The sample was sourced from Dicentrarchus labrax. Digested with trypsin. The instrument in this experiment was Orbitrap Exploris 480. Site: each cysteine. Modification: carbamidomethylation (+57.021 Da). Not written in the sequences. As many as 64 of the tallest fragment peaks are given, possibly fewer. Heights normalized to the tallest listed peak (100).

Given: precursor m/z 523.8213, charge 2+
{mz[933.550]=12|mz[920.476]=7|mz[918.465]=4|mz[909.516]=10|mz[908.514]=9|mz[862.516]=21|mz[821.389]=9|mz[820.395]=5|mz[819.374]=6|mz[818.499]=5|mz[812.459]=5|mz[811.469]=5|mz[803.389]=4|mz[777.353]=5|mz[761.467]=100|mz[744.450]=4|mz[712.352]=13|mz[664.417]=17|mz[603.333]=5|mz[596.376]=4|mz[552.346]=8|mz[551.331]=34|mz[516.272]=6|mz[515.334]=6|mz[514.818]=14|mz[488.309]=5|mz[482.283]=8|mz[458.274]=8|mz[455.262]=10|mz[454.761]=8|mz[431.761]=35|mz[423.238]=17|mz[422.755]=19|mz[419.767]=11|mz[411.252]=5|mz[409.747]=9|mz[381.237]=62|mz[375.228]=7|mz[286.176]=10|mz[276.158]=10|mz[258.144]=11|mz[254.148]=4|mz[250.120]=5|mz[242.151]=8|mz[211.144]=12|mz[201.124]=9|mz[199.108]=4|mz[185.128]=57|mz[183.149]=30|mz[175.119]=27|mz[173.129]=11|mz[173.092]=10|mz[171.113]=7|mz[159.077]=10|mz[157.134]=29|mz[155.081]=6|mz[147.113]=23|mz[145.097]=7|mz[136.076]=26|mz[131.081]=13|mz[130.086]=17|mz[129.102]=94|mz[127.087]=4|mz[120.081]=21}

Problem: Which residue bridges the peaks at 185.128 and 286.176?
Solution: For a gap of 101.048, the match is threonine (T), with residue mass 101.048.

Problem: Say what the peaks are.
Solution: 175.12 (y1 +R), 423.24 (y3 +FT), 551.33 (y4 +K), 664.42 (y5 +I), 761.47 (y6 +P), 381.24 (y6^2+), 862.52 (y7 +T), 431.76 (y7^2+), 933.55 (y8 +A), 185.13 (b2 +LA), 286.18 (b3 +T), 422.76 (y7-H2O^2+), 458.27 (y8-H2O^2+), 157.13 (a2), 514.82 (precursor-H2O^2+), 145.10 (int AT-CO), 155.08 (int AT-H2O), 171.11 (int TP-CO), 173.09 (int AT), 183.15 (int PI-CO), 199.11 (int TP), 211.14 (int PI), 120.08 (F immonium)

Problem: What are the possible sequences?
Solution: LATPIKFTR
Chance of being right: 99%

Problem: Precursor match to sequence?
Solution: Calculated m/z: 523.8215; error: -0.4 ppm.

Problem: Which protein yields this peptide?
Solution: coagulation factor Xa (A0A8C4HAE4), residues 328 to 336 (other genes whose proteins hold it: 1).

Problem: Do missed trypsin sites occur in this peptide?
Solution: 1 missed: after K6.

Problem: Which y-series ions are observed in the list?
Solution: y1, y3, y4, y5, y6, y7 and y8.